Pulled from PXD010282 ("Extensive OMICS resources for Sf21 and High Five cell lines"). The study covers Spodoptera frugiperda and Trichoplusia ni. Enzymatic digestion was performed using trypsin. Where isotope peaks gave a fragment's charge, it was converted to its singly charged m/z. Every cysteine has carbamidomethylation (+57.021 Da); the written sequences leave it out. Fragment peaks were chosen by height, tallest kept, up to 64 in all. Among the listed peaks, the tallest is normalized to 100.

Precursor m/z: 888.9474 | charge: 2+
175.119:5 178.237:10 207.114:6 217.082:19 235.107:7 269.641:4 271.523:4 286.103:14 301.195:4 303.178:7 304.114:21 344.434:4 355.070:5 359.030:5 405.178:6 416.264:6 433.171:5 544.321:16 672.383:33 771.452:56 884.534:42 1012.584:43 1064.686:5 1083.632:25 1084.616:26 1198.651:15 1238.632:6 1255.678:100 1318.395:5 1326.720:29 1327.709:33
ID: SESFAGDAQIVQQIQR, probability 99%
Theoretical neutral mass: 1775.8802 Da; Precursor mass error: +0.0 ppm; Share of listed intensity explained: 79%; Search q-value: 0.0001; Measured neutral mass: 1775.880 Da
Identified fragments:
mz,ion
175.119,y1
207.114,internal SF-CO
217.082,b2
235.107,internal SF
286.103,b3-H2O
303.178,y2
304.114,b3
416.264,y3
433.171,b4-H2O
544.321,y4
672.383,y5
771.452,y6
884.534,y7
1012.584,y8
1083.632,y9
1198.651,y10
1255.678,y11
1326.720,y12